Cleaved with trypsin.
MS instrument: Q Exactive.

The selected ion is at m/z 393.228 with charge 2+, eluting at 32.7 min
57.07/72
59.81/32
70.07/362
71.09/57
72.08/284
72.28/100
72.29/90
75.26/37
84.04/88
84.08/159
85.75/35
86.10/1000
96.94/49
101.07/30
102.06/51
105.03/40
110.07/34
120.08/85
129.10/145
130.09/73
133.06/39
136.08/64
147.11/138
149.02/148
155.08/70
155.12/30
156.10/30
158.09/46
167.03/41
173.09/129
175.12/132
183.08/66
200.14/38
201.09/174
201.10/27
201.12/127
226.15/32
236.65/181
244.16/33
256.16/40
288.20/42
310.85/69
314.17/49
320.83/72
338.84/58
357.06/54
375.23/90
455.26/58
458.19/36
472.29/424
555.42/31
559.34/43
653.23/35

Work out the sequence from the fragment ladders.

The precursor at m/z 393.228 with charge 2+ has a neutral mass of 784.441 Da.

Stepping through the y ions from the C-terminus, beginning from water plus a proton (19.018):
y1 175.12: +156.10 = R
y2 288.20: +113.08 = L/I
y3 375.23: +87.03 = S
y4 472.29: +97.06 = P
Gap between the last y ion and the whole peptide (MH+): 313.16 = a gap, not read here

Beginning at a proton (1.007), read the b ions from the N-terminus:
b2 201.09: +200.08 = a gap, perhaps A + E
b3 314.17: +113.08 = L/I

Result: [gap 200.08]LPSLR, incomplete where a mass is shown. Mass does not tell L from I, so L stands for either.

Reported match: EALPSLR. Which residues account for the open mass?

200.08 Da is EA, whose residues add up to 200.080.
Whole peptide: calculated 784.444 Da, measured 784.441.

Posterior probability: 98%
What each peak is: imm. P 70.07 | imm. E-H2O 84.04 | imm. L/I 86.10 | a1 102.06 | y1-NH3 158.09 | a2 173.09 | y1 175.12 | b2-H2O 183.08 | b2 201.09 | internal SL 201.12 | y4++ 236.65 | y2 288.20 | b3 314.17 | y3 375.23 | y4-NH3 455.26 | y4 472.29